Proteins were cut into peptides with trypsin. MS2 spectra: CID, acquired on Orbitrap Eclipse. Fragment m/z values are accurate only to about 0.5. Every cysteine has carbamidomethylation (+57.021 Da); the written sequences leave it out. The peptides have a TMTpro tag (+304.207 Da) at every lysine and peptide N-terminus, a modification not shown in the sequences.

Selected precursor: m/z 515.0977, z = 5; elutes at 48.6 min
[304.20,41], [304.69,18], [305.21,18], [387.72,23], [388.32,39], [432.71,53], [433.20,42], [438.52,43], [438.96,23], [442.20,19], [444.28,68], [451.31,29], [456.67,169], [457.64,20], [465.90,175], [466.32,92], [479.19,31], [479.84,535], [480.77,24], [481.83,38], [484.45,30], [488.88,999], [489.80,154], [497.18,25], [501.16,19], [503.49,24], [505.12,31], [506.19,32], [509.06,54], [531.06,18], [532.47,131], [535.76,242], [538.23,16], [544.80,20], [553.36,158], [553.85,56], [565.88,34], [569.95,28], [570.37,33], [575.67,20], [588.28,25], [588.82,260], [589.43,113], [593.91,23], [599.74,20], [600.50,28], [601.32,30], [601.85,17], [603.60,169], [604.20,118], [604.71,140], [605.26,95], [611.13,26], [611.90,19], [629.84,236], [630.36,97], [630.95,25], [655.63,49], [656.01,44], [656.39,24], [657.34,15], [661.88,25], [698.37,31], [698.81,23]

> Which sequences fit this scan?
QREEIVAAGHAQLAADRK
Estimated probability: 0.99

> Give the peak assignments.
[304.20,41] [?], [304.69,18] [?], [305.21,18] [?], [387.72,23] [?], [388.32,39] [?], [432.71,53] [?], [433.20,42] [?], [438.52,43] [?], [438.96,23] [?], [442.20,19] [?], [444.28,68] [?], [451.31,29] [y1], [456.67,169] [?], [457.64,20] [?], [465.90,175] [?], [466.32,92] [b10+++], [479.19,31] [?], [479.84,535] [?], [480.77,24] [?], [481.83,38] [?], [484.45,30] [?], [488.88,999] [?], [489.80,154] [?], [497.18,25] [?], [501.16,19] [?], [503.49,24] [?], [505.12,31] [?], [506.19,32] [?], [509.06,54] [?], [531.06,18] [?], [532.47,131] [?], [535.76,242] [?], [538.23,16] [?], [544.80,20] [?], [553.36,158] [y7++], [553.85,56] [?], [565.88,34] [?], [569.95,28] [?], [570.37,33] [?], [575.67,20] [?], [588.28,25] [?], [588.82,260] [y8++], [589.43,113] [b2 or y2-H2O], [593.91,23] [?], [599.74,20] [?], [600.50,28] [?], [601.32,30] [?], [601.85,17] [?], [603.60,169] [?], [604.20,118] [?], [604.71,140] [?], [605.26,95] [?], [611.13,26] [?], [611.90,19] [?], [629.84,236] [b9++], [630.36,97] [?], [630.95,25] [?], [655.63,49] [?], [656.01,44] [?], [656.39,24] [?], [657.34,15] [?], [661.88,25] [?], [698.37,31] [?], [698.81,23] [?]

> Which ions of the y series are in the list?
y1, y7 and y8.

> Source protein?
ATP synthase subunit b (atpF, A0A291QGD3), residues 114 to 131.